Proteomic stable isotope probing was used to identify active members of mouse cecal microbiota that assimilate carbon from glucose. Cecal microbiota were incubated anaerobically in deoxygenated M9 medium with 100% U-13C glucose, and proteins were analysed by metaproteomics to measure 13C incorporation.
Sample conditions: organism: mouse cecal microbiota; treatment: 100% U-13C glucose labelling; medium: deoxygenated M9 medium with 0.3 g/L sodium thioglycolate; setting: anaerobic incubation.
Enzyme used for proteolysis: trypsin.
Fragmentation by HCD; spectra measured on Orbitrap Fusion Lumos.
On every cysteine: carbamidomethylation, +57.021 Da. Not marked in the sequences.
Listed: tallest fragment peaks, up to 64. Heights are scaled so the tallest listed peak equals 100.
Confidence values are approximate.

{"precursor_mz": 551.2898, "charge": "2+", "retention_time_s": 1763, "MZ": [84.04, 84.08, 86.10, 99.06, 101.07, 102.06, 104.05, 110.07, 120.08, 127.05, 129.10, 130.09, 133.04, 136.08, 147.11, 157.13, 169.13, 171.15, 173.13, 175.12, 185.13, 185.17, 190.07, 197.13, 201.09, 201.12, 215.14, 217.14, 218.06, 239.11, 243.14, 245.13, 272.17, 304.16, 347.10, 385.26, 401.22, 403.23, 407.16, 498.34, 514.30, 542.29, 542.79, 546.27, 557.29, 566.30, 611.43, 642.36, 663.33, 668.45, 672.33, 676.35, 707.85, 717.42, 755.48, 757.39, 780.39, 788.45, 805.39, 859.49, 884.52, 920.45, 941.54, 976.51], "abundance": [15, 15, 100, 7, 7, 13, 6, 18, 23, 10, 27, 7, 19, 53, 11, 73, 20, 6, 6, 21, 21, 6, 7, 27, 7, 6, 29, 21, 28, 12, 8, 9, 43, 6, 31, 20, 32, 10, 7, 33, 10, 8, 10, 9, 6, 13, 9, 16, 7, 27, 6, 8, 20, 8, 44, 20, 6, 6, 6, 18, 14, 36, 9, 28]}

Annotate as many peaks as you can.
175.12 (y(1) +R), 272.17 (y(2) +P), 385.26 (y(3) +L), 498.34 (y(4) +L), 611.43 (y(5) +I), 668.45 (y(6) +G), 755.48 (y(7) +S), 884.52 (y(8) +E), 941.54 (y(9) +G), 218.06 (b(2) +CG), 347.10 (b(3) +E), 133.04 (a(1)), 190.07 (a(2)), 542.29 (p-H2O++), 84.04 (immonium E-H2O), 86.10 (immonium L/I), 102.06 (immonium E), 542.79 (p-H2O++ isotope)

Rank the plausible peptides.
  CGESGILLPR [0.99]

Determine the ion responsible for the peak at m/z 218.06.
The peak at m/z 218.06 is b(2): the first 2 residues (CG), charge 1+.

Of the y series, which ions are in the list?
y1, y2, y3, y4, y5, y6, y7, y8 and y9.

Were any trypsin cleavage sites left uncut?
Zero missed sites.